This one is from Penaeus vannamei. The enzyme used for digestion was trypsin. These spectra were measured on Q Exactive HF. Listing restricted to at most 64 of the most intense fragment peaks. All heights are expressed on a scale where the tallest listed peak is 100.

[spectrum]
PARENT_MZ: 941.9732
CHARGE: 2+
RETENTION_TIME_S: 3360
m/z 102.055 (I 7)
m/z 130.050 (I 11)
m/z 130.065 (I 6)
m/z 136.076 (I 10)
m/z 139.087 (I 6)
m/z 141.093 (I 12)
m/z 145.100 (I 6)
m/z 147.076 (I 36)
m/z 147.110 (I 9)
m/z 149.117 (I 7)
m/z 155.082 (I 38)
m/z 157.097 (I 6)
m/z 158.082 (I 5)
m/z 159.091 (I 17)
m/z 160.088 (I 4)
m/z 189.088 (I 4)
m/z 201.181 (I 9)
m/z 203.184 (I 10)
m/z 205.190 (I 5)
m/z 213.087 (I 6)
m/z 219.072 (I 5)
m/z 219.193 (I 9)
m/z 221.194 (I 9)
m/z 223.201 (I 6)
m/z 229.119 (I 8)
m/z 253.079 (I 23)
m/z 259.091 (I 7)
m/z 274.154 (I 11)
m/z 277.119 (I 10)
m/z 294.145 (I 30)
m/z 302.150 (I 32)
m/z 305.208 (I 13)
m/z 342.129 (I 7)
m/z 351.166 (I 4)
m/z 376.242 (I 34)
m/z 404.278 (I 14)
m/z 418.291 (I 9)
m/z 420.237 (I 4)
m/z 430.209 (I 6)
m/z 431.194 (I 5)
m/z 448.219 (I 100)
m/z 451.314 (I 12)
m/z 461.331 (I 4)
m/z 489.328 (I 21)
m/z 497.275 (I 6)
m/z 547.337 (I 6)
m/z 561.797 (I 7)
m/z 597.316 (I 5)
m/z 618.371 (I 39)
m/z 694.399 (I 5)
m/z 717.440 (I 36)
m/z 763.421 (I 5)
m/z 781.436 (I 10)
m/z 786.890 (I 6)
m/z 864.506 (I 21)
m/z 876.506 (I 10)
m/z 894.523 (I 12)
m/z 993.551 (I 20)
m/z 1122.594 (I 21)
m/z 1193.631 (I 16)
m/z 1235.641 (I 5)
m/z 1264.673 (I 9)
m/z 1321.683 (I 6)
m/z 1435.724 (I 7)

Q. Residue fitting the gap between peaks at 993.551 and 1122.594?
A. gap=129.043; residue=glutamate (E); residue mass=129.043

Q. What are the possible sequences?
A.
1. [iTRAQ8plex]-AIEVFEEAAGNPGFQ	0.99

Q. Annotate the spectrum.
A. 102.055 immonium E | 130.050 y1-NH3 | 147.076 y1 | 155.082 int. PG | 229.119 int. EV | 259.091 int. EE | 277.119 y2-NH3 | 294.145 y2 | 302.150 int. PGF | 351.166 y3 | 376.242 b1 | 430.209 y4-H2O | 431.194 y4-NH3 | 448.219 y4 | 461.331 a2 | 489.328 b2 | 618.371 b3 | 717.440 b4 | 864.506 b5 | 993.551 b6 | 1122.594 b7 | 1193.631 b8 | 1264.673 b9 | 1321.683 b10 | 1435.724 b11

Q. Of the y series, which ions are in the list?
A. y1, y2, y3 and y4.

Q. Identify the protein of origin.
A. Xanthine dehydrogenase (C7M84_013571, A0A3R7NW33), residues 305 to 319.

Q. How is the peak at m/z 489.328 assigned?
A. The peak at m/z 489.328 comes from b2, that is, the first 2 residues (AI), charge 1+.